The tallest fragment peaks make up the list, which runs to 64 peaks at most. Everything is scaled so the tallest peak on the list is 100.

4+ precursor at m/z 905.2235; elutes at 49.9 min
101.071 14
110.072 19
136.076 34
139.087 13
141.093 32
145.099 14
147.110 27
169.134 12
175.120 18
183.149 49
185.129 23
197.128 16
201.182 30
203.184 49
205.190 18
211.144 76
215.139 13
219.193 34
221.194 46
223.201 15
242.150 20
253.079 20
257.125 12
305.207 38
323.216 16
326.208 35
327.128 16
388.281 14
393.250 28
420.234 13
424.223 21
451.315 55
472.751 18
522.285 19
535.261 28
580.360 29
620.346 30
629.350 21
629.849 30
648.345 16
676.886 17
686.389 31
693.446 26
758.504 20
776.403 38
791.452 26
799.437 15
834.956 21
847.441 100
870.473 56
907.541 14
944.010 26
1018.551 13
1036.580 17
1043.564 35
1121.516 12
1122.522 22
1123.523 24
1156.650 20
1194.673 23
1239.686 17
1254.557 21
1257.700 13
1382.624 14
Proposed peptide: [+304.2054]-AGK[+304.2054]YDDLPEAAFYM[+15.9949]QGSIEDVIEK[+304.2054]
Conf.: 0.90
Molecular formula: C141[13C]21H253N36[15N]3O51S
Precursor error: -2.5 ppm
Cleavages seen: 11 of 23
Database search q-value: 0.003
Neutral mass: 3616.865 Da
Peptide ends: one end was not made by the enzyme
Order taken from the database: A1-D6, P8-E9, Y13-I18, D20-V21
Interpreted peaks: 870.473 b11++, 451.315 y1, 776.403 y11-NH3++, 136.076 imm Y, 686.389 b7++, 629.849 b6++, 580.360 y2, 944.010 b12++, 693.446 y3, 834.956 b10++, 1036.580 y6, 799.437 b9++, 907.541 y5, 101.071 imm Q

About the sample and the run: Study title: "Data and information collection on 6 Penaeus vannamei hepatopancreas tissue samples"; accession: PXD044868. Taxonomy: Penaeus vannamei. Experimental condition: material: hepatopancreas; treatment: white spot syndrome virus infection; time: 12 h post infection. Enzymatic digestion was performed using trypsin. The mass spectrometer used for acquisition was Q Exactive HF.